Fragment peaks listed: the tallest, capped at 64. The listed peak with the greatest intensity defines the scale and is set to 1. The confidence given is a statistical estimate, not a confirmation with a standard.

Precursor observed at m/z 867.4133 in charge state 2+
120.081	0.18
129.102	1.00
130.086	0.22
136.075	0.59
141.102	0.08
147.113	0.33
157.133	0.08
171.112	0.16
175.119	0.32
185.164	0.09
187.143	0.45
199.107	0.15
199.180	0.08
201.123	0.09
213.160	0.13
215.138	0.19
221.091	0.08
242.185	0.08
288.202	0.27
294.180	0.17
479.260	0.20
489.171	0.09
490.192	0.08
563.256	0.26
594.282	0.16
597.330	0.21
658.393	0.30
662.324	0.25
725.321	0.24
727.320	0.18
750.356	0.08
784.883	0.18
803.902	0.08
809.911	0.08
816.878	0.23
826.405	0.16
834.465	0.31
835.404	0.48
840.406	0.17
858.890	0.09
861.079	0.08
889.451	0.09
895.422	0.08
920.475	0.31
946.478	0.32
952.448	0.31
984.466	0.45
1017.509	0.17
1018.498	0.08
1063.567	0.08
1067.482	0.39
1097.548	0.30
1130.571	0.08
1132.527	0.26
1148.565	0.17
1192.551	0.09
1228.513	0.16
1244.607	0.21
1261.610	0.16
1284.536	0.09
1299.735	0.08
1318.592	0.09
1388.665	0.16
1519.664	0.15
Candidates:
* TISNGEDAGNIVC[+57.0215]DLR, confident, 99%
Mods: carbamidomethylation on C13
Formula: C69H116N22O28S
Calculated mass: 1732.8050 Da
Share of listed intensity explained: 24%
From protein: Uncharacterized protein (100680487, A0A7M7IVX0)
Neutral mass: 1732.812 Da
Stretches of unproven order: S3-N4, G5-E6, N10-I11, C13-D14
Peak assignments:
187.143	a2
175.119	y1
946.478	y8
288.202	y2
563.256	y4
1132.527	y10
662.324	y5
816.878	y15^2
215.138	b2
1017.509	y9
1519.664	y14
889.451	y7
1318.592	y12
858.890	precursor-17^2

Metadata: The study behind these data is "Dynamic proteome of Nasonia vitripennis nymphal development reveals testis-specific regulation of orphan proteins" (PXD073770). Derived from Nasonia vitripennis. Digestion was done with trypsin. Instrument | Q Exactive HF.